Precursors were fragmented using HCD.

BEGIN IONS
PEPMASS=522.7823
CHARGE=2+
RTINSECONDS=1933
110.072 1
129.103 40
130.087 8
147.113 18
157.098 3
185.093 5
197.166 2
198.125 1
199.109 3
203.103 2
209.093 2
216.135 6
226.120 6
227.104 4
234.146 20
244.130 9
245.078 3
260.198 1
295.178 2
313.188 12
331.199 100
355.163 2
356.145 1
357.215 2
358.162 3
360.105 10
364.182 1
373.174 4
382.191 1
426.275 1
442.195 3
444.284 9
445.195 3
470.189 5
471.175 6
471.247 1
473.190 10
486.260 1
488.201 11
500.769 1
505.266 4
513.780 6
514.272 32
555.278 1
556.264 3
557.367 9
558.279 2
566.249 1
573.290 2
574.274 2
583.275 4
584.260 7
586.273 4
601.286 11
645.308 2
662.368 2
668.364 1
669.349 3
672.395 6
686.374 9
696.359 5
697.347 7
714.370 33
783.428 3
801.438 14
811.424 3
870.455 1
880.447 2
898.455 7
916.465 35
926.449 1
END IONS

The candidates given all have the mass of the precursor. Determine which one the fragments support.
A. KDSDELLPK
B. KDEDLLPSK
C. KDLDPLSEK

B - KDEDLLPSK. Counting the matched b and y ions gives 5 for A, 15 for B and 6 for C.

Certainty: firm, 99%
Ion assignments: [(129.103, "y1-H2O"), (130.087, "y1-NH3"), (147.113, "y1"), (157.098, "int(PS-CO)"), (185.093, "int(PS)"), (216.135, "a2"), (226.120, "b2-H2O"), (227.104, "b2-NH3"), (234.146, "y2"), (244.130, "b2"), (245.078, "int(DE)"), (313.188, "y3-H2O"), (331.199, "y3"), (355.163, "b3-H2O"), (356.145, "b3-NH3"), (358.162, "int(EDL)"), (360.105, "int(DED)"), (373.174, "b3"), (426.275, "y4-H2O"), (444.284, "y4"), (470.189, "b4-H2O"), (471.175, "b4-NH3"), (471.247, "int(EDLL)"), (473.190, "int(DEDL)"), (488.201, "b4"), (513.780, "precursor-H2O++"), (514.272, "precursor-NH3++"), (557.367, "y5"), (573.290, "a5"), (583.275, "b5-H2O"), (584.260, "b5-NH3"), (601.286, "b5"), (672.395, "y6"), (686.374, "a6"), (696.359, "b6-H2O"), (697.347, "b6-NH3"), (714.370, "b6"), (783.428, "y7-H2O"), (801.438, "y7"), (811.424, "b7"), (870.455, "a8"), (880.447, "b8-H2O"), (898.455, "b8"), (916.465, "y8")]